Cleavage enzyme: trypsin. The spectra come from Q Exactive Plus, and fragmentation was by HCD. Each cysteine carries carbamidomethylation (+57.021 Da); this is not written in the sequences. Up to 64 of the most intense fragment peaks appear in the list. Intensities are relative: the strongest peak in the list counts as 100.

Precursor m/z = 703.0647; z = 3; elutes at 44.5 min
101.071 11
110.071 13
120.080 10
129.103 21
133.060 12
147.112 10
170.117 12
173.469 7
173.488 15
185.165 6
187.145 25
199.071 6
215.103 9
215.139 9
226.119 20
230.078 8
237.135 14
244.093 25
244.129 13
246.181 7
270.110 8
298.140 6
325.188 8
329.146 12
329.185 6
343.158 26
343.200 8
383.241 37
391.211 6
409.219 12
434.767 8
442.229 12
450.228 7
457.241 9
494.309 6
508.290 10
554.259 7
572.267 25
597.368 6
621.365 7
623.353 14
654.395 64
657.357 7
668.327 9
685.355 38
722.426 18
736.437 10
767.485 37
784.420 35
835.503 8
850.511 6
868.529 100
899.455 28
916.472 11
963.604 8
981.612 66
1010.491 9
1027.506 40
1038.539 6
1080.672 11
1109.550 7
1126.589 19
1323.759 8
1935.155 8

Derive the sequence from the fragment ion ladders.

The precursor is at m/z 703.0647, its charge is 3+, and its neutral mass is 2106.172 Da.

We read the y series from the C-terminus, starting from water plus a proton (19.018):
y1 147.112: +128.094 = K
y2 246.181: +99.069 = V
y3 383.241: +137.060 = H
y? 597.368: +214.127 = possibly L/I + T
y? 654.395: +57.027 = G
y? 767.485: +113.090 = L/I
y? 868.529: +101.044 = T
y? 981.612: +113.083 = L/I
y? 1080.672: +99.060 = V
y? 1323.759: +243.087 = possibly D + Q, or E + N, or G + W
Difference between MH+ and the last y ion: 783.42 = residues left unassigned

Beginning at a proton (1.007), read the b ions from the N-terminus:
b2 244.129: +243.122 = possibly D + K, or R + S
b3 343.200: +99.071 = V
b4 457.241: +114.041 = N
b5 572.267: +115.026 = D
b6 685.355: +113.088 = L/I
b7 784.420: +99.065 = V
b8 899.455: +115.035 = D
b9 1027.506: +128.051 = Q
b10 1126.589: +99.083 = V

These singly charged ions give only part of the sequence: [243.122]VNDLVDQVLTLG[214.127]HVK. I and L are not distinguished.

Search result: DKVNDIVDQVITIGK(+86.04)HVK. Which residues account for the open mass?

243.122: DK, 243.122 by calculation
214.127: K(+86.04), 214.132 by calculation
Peptide mass: 2106.168 Da (calculated).

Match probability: 90%
Fragment assignments:
101.071 → Imm-Q
110.071 → Imm-H
129.103 → y1-H2O
147.112 → y1
187.145 → internal IT-CO
215.103 → internal VD
215.139 → internal IT
226.119 → b2-H2O
230.078 → internal ND
237.135 → internal HV
244.093 → internal DQ
244.129 → b2
246.181 → y2
325.188 → b3-H2O
329.146 → internal VND
343.200 → b3
383.241 → y3
409.219 → internal GK(+86.04)H
434.767 → y7^2+
442.229 → internal VNDI
450.228 → b8^2+
457.241 → b4
508.290 → internal GK(+86.04)HV
554.259 → b5-H2O
572.267 → b5
597.368 → y4
654.395 → y5
657.357 → a6
668.327 → b6-NH3
685.355 → b6
767.485 → y6
784.420 → b7
850.511 → y7-H2O
868.529 → y7
899.455 → b8
963.604 → y8-H2O
981.612 → y8
1010.491 → b9-NH3
1027.506 → b9
1080.672 → y9
1109.550 → b10-NH3
1126.589 → b10
1323.759 → y11